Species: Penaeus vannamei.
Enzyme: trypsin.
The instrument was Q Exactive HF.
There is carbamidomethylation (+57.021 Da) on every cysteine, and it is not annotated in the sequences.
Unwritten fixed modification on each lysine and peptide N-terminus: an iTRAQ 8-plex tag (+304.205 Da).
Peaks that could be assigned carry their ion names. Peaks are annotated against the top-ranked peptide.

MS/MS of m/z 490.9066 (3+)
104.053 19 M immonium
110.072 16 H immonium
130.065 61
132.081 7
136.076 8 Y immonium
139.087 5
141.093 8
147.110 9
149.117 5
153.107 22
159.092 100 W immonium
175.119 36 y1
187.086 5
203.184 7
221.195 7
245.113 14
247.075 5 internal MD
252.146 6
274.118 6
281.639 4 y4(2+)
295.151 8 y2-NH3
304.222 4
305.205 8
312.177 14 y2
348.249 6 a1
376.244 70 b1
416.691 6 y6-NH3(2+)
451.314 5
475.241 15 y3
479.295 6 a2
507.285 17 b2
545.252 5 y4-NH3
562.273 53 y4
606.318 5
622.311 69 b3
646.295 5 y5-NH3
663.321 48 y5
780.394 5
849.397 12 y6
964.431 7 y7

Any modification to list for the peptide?
Nope.

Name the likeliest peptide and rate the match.
AMDWTSYHR [0.99]

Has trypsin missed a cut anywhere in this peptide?
None present.